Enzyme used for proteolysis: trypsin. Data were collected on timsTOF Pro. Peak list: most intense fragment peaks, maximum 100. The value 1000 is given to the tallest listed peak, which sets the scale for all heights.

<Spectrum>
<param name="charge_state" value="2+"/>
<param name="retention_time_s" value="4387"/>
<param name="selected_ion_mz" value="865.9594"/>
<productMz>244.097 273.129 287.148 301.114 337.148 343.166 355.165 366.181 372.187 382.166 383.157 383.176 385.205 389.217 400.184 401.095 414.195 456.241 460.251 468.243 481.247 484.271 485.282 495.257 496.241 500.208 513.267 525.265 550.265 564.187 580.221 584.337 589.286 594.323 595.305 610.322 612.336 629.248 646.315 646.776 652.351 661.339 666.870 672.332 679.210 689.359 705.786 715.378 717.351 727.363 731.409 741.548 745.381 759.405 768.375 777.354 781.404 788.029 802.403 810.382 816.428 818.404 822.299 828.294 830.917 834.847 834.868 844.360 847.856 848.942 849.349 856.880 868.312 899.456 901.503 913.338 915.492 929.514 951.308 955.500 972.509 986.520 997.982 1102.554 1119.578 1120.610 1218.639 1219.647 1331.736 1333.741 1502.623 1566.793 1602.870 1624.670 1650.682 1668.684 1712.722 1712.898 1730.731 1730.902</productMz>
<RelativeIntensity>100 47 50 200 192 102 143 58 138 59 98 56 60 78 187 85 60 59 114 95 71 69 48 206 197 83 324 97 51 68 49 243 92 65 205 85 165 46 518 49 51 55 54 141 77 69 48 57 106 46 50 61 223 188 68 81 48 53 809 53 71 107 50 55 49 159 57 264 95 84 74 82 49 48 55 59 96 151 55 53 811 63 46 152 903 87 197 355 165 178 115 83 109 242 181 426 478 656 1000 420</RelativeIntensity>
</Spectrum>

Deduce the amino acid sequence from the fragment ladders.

The precursor ion (m/z 865.9594, charge 2+) has a neutral mass of 1729.904 Da.

y ladder from the C-terminus, baseline water + proton = 19.018:
y 389.217: +370.199 = a gap, not read here
y 460.251: +71.034 = A
y 589.286: +129.035 = E
y 646.315: +57.029 = G
y 745.381: +99.066 = V
y 802.403: +57.022 = G
y 915.492: +113.089 = L/I
y 972.509: +57.017 = G
y 1119.578: +147.069 = F
y 1218.639: +99.061 = V
y 1331.736: +113.097 = L/I
y 1602.870: +271.134 = a gap that may be D + R (this step gives no order)
From the last y ion to the whole peptide (MH+): 128.04 = Q

b series read N-terminus first; origin at a proton (1.007):
b2 244.097: +243.090 = a gap that may be D + Q, or E + N, or G + W (this step gives no order)
b3 301.114: +57.017 = G
b4 400.184: +99.070 = V
b5 513.267: +113.083 = L/I
b6 612.336: +99.069 = V
b7 759.405: +147.069 = F
b8 816.428: +57.023 = G
b9 929.514: +113.086 = L/I
b10 986.520: +57.006 = G

b 244.097 plus y 1602.870 differs from the neutral mass plus two protons by 115.05 = D

That gives QDGVLVFGLGVGEA{370.199}; these steps do not settle the rest. Mass does not tell L from I, so L stands for either.

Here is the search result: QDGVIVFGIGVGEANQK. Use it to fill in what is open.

The gap of 370.199 is NQK, calculated 370.196.
Total: 1729.900 Da calculated, 1729.904 Da from the precursor.

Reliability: almost certain
Matched peaks:
  1119.578 y_11
  972.509 y_10
  802.403 y_8
  646.315 y_6
  1730.902 prec
  513.267 b_5
  584.337 a_6
  745.381 y_7
  495.257 b_5-H2O
  595.305 b_6-NH3
  301.114 b_3
  1218.639 y_12
  496.241 b_5-NH3
  759.405 b_7
  400.184 b_4
  612.336 b_6
  1331.736 y_13
  1102.554 y_11-NH3
  929.514 b_9
  372.187 y_3-NH3
  460.251 y_4
  1602.870 y_16
  244.097 b_2
  383.157 b_4-NH3
  915.492 y_9
  589.286 y_5
  1566.793 b_16-H2O
  389.217 y_3
  816.428 b_8
  594.323 b_6-H2O
  986.520 b_10
  385.205 internal DGVI
  382.166 b_4-H2O
  955.500 y_10-NH3
  731.409 a_7
  727.363 y_7-H2O